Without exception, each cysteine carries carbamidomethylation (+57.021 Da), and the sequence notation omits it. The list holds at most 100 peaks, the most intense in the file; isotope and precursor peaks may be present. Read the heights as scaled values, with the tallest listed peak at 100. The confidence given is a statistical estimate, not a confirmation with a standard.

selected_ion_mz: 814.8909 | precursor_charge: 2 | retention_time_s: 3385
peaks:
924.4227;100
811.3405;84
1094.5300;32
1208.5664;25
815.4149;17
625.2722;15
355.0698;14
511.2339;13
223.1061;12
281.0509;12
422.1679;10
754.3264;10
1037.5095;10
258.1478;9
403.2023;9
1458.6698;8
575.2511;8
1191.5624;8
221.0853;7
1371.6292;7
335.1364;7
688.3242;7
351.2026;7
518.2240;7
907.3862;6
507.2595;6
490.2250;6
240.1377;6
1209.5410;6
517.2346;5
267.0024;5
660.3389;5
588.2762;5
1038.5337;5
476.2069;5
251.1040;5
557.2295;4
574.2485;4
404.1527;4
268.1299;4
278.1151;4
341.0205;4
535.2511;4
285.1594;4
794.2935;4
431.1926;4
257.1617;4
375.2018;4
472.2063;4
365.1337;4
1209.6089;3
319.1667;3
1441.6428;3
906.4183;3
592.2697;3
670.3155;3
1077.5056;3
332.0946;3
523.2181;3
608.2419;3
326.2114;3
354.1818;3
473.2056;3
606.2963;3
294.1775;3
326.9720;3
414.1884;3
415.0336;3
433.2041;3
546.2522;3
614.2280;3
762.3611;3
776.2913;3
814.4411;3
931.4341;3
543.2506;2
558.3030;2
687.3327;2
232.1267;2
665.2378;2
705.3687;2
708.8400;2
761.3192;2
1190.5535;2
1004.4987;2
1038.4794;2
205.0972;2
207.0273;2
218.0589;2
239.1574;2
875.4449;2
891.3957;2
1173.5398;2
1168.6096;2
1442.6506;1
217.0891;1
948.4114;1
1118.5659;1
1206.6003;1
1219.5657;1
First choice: AVSYNGILGENCGFK 99%
Modifications: only the fixed ones | Formula: C71H109N19O23S | Explained intensity: 68% | Backbone bonds with an ion: 12 of 14 | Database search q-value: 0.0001 | Neutral mass: 1627.767 Da | Order taken from the database: A1-V2, F14-K15
What each peak is: 294.18 y_2+, 351.20 y_3+, 511.23 y_4+, 625.27 y_5+, 754.33 y_6+, 811.34 y_7+, 924.42 y_8+, 1037.51 y_9+, 1094.53 y_10+, 1208.57 y_11+, 1371.63 y_12+, 1458.67 y_13+, 258.15 b_3+, 535.25 b_5+, 592.27 b_6+, 705.37 b_7+, 875.44 b_9+, 1004.50 b_10+, 1118.57 b_11+, 608.24 y_5-NH3+, 906.42 y_8-H2O+, 907.39 y_8-NH3+, 1077.51 y_10-NH3+, 1190.55 y_11-H2O+, 1191.56 y_11-NH3+, 1441.64 y_13-NH3+, 240.14 b_3-H2O+, 403.20 b_4-H2O+, 517.23 b_5-H2O+, 518.22 b_5-NH3+, 575.25 b_6-NH3+, 687.33 b_7-H2O+, 688.32 b_7-NH3+, 507.26 a_5+, 205.10 internal GF, 218.06 internal CG, 223.11 internal SY-CO, 251.10 internal SY, 278.12 internal YN, 335.14 internal YNG, 422.17 internal SYNG, 1442.65 y_13-NH3+ iso1

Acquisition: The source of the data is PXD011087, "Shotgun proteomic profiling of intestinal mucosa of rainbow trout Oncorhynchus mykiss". The sample under study is from Oncorhynchus mykiss. Recorded for this sample: material: posterior intestinal mucosa; treatment: mock exposure (sterile tryptic soya broth); time: 3 days post exposure; extract: FASP tryptic digest. Cleaved with trypsin. Data acquired on TripleTOF 5600.